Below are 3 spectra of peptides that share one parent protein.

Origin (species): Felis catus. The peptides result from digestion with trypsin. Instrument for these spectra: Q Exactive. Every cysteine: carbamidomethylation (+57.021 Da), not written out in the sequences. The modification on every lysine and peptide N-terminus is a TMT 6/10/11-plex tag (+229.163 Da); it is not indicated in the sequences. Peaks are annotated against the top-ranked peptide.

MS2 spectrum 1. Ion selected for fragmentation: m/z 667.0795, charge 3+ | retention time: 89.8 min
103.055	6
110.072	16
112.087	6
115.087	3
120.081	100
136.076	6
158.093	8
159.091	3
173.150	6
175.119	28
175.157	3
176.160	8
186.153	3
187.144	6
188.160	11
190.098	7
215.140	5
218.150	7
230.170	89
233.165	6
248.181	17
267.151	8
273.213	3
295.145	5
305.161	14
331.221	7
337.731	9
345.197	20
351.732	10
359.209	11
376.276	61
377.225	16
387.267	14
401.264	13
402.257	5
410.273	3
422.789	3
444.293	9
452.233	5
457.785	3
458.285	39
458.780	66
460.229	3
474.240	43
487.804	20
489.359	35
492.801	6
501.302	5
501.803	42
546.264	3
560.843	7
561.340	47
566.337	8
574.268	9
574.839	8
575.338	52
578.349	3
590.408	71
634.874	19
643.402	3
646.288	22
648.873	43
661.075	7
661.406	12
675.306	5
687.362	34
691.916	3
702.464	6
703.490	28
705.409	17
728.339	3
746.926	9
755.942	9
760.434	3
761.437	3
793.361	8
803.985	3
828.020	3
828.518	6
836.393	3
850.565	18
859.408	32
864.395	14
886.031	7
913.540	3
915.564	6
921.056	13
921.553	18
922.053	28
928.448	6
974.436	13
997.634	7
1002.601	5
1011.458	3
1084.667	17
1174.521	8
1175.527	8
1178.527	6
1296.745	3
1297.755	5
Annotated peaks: y1 376.276 | y2 489.359 | y3 590.408 | y4 703.490 | y5 850.565 | y6 997.634 | y7 1084.667 | y9 1297.755 | y10^2 828.020 | b1 345.197 | b2 702.464 | b2^2 351.732 | b3^2 401.264 | b4 915.564 | b4^2 458.285 | b5 1002.601 | b5^2 501.803 | b6^2 575.338 | b7 1296.745 | b7^2 648.873 | b8^2 705.409 | b9^2 755.942 | b5-H2O^2 492.801 | b6-H2O^2 566.337 | b9-H2O^2 746.926 | precursor-H2O^3 661.075 | precursor-NH3^3 661.406 | internal-IT-CO 187.144 | internal-IT 215.140 | internal-FF-CO 267.151 | internal-FF 295.145 | immonium F 120.081 | tag ion 230.170
Possible identities: {"DKVNSFFITLK": 0.99}

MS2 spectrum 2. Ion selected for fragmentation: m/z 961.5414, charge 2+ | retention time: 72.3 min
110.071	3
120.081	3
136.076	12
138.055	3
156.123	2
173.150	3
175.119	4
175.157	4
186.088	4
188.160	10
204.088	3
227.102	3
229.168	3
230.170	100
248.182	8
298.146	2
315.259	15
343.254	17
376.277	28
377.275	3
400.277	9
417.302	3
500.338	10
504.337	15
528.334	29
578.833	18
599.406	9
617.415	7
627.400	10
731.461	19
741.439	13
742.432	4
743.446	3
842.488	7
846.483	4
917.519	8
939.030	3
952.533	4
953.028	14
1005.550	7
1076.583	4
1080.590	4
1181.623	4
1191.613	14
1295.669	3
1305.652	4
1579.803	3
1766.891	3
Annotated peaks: y1 376.277 | y2 504.337 | y3 617.415 | y4 731.461 | y5 846.483 | y6 917.519 | y7 1080.590 | y8 1181.623 | y9 1295.669 | y12 1579.803 | b1 343.254 | b2 400.277 | b3 528.334 | b4 627.400 | b5 741.439 | b6 842.488 | b7 1005.550 | b8 1076.583 | b9 1191.613 | b10 1305.652 | y3-H2O 599.406 | a1 315.259 | a3 500.338 | precursor-H2O^2 952.533 | precursor-NH3^2 953.028 | internal-GQ 186.088 | immonium Y 136.076 | tag ion 230.170
Possible identities: {"LGQVNTYADNLQK": 0.99}

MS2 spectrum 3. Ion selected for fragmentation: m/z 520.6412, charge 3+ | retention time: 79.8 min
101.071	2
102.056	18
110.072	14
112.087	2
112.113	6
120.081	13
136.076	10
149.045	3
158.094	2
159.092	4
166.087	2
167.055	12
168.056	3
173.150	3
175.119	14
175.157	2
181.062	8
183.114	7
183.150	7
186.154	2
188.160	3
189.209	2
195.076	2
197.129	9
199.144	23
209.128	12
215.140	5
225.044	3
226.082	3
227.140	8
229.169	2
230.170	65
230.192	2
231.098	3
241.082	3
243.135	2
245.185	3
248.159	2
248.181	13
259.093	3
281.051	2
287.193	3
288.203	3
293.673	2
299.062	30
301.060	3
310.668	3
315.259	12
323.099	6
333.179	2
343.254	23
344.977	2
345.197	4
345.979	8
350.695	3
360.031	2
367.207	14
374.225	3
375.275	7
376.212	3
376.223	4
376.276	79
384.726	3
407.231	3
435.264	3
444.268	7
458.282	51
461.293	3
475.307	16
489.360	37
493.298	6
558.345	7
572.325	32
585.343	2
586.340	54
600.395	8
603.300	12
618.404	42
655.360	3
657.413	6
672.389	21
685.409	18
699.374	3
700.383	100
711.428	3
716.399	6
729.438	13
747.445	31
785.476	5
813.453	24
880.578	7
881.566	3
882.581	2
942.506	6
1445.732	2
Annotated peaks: y1 376.276 | y2 489.360 | y2^2 245.185 | y3 618.404 | y4 747.445 | y4^2 374.225 | b1 343.254 | b2 458.282 | b3 586.340 | b4 700.383 | b6 942.506 | y3-H2O 600.395 | y4-H2O 729.438 | a1 315.259 | a3 558.345 | a4 672.389 | internal-IE-CO 215.140 | internal-EE-CO 231.098 | internal-EE-H2O 241.082 | internal-IE 243.135 | internal-EE 259.093 | immonium Q 101.071 | immonium E 102.056 | tag ion 230.170
Possible identities: {"IDQNIEELK": 0.99}

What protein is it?
Apolipoprotein A-IV (APOA4, M3W955).

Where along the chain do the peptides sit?
LGQVNTYADNLQK (66-78), IDQNIEELK (190-198), DKVNSFFITLK (349-359).

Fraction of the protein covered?
Coverage by residue: 33 of 382 (9%).